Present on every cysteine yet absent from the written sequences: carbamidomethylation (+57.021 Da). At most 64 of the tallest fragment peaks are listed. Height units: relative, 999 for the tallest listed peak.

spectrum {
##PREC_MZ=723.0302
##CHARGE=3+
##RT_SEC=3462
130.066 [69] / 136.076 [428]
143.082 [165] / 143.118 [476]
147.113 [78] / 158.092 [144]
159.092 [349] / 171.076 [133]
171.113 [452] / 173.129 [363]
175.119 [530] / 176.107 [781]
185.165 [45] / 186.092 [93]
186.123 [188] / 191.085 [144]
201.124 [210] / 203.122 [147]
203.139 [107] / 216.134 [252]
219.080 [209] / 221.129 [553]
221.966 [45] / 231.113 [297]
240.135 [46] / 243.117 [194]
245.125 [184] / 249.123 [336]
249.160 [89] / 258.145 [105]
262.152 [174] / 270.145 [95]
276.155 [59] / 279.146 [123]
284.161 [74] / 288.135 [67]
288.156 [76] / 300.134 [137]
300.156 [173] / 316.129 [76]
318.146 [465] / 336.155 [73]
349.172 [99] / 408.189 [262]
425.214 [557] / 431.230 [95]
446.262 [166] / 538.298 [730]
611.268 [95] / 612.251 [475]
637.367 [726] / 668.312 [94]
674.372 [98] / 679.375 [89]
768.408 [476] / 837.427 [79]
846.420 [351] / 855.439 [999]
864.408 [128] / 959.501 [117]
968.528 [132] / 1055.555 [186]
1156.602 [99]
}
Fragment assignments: 175.119 y1+ +R, 262.152 y2+ +S, 425.214 y3+ +Y, 538.298 y4+ +L, 637.367 y5+ +V, 768.408 y6+ +M, 855.439 y7+ +S, 968.528 y8+ +L, 1055.555 y9+ +S, 1156.602 y10+ +T, 249.123 b2+ +FT, 336.155 b3+ +S, 864.408 b8+, 158.092 y1-NH3+, 245.125 y2-NH3+, 408.189 y3-NH3+, 837.427 y7-H2O+, 231.113 b2-H2O+, 318.146 b3-H2O+, 431.230 b4-H2O+, 221.129 a2+, 143.118 int LG-CO, 171.113 int LG, 173.129 int SL-CO, 186.123 int GK, 191.085 int SM-CO, 201.124 int SL, 219.080 int SM, 240.135 int SLG-H2O, 258.145 int SLG, 270.145 int SLS-H2O, 288.156 int SLS, 136.076 immonium Y
Peptide call: FTSLGKDDFTSLSMVLYSR
Probability correct: 99%
Other contenders: none
Modifications: none
Source protein: Vitamin D-binding protein (GC, F6T0P6)
Taxon: Equus caballus
Order taken from the database: F1-T2, L4-D8

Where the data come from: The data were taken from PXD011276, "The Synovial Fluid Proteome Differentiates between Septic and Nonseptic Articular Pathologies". The specimen is from Equus caballus. The sample: material: synovial fluid; health: healthy; collection: post mortem, abattoir; extract: ProteoMiner low-abundance protein enrichment, on-bead tryptic digest. Cleavage enzyme: trypsin. Instrument of acquisition: Q Exactive.